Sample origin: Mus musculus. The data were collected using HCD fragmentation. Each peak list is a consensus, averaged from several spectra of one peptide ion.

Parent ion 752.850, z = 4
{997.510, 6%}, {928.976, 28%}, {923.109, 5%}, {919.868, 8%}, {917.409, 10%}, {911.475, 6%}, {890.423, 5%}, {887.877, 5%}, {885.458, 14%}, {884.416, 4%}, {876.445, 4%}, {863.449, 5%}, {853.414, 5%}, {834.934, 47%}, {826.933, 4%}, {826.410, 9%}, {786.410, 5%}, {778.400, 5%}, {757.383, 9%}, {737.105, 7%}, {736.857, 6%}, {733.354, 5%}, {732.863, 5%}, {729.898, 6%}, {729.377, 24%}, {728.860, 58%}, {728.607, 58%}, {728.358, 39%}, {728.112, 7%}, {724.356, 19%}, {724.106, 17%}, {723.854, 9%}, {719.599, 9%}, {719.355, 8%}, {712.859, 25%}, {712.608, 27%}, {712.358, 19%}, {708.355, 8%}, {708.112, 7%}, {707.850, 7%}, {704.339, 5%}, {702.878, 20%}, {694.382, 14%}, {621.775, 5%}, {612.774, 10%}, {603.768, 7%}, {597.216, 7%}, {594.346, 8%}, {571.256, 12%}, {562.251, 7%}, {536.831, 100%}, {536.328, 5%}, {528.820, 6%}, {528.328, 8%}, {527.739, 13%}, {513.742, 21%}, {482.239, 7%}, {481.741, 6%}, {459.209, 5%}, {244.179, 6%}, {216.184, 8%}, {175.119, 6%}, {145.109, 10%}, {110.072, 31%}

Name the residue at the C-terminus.
Residue: arginine (R).

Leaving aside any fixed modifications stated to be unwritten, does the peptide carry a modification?
Yes. To report: an iTRAQ 4-plex tag on the N-terminus, oxidation on M2, carbamidomethylation on C6, phosphorylation on S12, an iTRAQ 4-plex tag on K18 and carbamidomethylation on C20.

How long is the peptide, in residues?
It contains 22 residues.

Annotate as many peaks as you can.
175.12 → y1
536.83 → y7²⁺
594.35 → y8²⁺
694.38 → y10²⁺
244.18 → b1
757.38 → b5
917.41 → b6
459.21 → b6²⁺
527.74 → b7²⁺
571.26 → b8²⁺
621.78 → b9²⁺
786.41 → y12-H3PO4²⁺
834.93 → y13-H3PO4²⁺
885.46 → y14-H3PO4²⁺
928.98 → y15-H3PO4²⁺
997.51 → y16-H3PO4²⁺
853.41 → b6-CH4SO
562.25 → b8-H2O²⁺
612.77 → b9-H2O²⁺
216.18 → a1
729.38 → a5
728.36 → precursor-H3PO4⁴⁺
736.86 → precursor-CH4SO⁴⁺
110.07 → Imm-H
145.11 → tag ion
728.61 → precursor-H3PO4⁴⁺ M+1
728.86 → precursor-H3PO4⁴⁺ M+2
737.11 → precursor-CH4SO⁴⁺ M+1

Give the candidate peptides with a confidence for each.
{"[iTRAQ4plex]-VM[Oxidation]HTQC[Carbamidomethyl]HSTPDS[Phospho]AEDVRK[iTRAQ4plex]LC[Carbamidomethyl]PR": "strong"}

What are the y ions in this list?
y1, y7, y8 and y10.

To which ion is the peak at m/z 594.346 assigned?
What appears at m/z 594.346 is y8²⁺, namely the last 8 residues (DVRKLCPR), charge 2+.

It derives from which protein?
Alpha-2-HS-glycoprotein (Ahsg, P29699), residues 127 to 148.

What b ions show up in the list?
b1, b5, b6, b7, b8 and b9.